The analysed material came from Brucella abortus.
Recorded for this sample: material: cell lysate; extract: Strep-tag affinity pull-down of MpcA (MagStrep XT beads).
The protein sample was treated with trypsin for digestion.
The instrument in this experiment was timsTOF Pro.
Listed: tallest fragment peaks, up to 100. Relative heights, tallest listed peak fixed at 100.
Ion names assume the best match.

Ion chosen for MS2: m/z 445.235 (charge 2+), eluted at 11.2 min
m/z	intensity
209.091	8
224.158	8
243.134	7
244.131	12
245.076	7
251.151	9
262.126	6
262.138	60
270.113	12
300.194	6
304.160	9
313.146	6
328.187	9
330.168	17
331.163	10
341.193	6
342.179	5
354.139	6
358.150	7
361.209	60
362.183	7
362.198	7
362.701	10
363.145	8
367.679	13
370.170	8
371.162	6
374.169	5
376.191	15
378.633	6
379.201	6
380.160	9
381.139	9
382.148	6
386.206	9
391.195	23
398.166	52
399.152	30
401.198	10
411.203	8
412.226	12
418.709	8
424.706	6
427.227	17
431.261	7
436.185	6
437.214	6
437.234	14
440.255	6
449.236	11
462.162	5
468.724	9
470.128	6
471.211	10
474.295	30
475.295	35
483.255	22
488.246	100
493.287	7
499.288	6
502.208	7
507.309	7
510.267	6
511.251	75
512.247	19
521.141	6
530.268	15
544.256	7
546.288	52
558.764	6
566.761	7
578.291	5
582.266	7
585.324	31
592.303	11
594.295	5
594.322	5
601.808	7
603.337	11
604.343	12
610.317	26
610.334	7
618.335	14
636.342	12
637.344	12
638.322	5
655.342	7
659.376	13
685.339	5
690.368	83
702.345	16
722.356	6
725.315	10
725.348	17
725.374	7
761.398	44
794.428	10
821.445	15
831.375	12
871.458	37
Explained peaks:
- 262.138: y2
- 361.209: y3
- 474.295: y4
- 603.337: y5
- 690.368: y6
- 761.398: y7
- 244.131: y2-H2O
- 585.324: y5-H2O
- 270.113: b3-NH3
- 398.166: b4-H2O
- 399.152: b4-NH3
- 511.251: b5-H2O
- 610.317: b6-H2O
- 725.348: b7-H2O
- 328.187: int(LVD)
- 330.168: int(SEL)
Best match: QASELVDK - almost certain
Modified residues: none | Chemical formula: C37H64N10O15 | Theoretical neutral mass: 888.4553 Da | Cleavages seen: 6 of 7 | From protein: Iron compound ABC transporter, periplasmic iron compound-binding protein, hypothetical (BruAb2_0530, Q578I6) | Precursor neutral mass: 888.455 Da | Order not shown by the fragments: D7-K8